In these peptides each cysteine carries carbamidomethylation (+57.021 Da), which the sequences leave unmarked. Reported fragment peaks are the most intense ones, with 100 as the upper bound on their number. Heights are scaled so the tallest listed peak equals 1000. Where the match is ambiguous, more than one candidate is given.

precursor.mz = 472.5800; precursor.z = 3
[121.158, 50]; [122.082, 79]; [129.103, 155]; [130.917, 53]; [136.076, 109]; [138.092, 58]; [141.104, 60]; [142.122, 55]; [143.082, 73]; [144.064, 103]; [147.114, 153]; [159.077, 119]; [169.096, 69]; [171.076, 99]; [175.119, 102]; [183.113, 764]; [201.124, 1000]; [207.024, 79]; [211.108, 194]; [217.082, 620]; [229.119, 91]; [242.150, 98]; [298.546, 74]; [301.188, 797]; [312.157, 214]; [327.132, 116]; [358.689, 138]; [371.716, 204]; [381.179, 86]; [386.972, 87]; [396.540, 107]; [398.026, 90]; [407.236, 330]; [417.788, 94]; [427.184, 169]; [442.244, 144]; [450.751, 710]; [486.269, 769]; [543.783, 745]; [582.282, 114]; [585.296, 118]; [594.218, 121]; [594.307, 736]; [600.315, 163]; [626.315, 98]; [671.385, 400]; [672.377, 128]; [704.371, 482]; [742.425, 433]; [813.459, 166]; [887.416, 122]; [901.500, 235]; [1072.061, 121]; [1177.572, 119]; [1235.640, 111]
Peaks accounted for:
129.103 → y1-H2O
141.104 → internal AP-CO
143.082 → internal AA
147.114 → y1
159.077 → internal AS
169.096 → internal AP
201.124 → a2
211.108 → b2-H2O
217.082 → internal TN[Deamidated]
229.119 → b2
242.150 → y5-NH3 2+
301.188 → y3
312.157 → b3-H2O
371.716 → y8 2+
396.540 → y13 3+
407.236 → y9 2+
427.184 → b4-H2O
450.751 → y10 2+
486.269 → y11 2+
543.783 → y12 2+
585.296 → y13-H2O 2+
594.307 → y13 2+
671.385 → y7
742.425 → y8
813.459 → y9
Candidate: EVTN[Deamidated]ASAAGNKAPGK, probability 0.99
PTMs: deamidation on N4
Calculated mass: 1414.7052 Da
Source protein: DNA polymerase delta subunit 3 (POLD3, Q15054)
Taxon: Homo sapiens
Stretches of unproven order: E1-V2, G9-A12, P13-G14

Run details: Material from Homo sapiens was analysed. The digestion used trypsin. How were the ions fragmented? By HCD.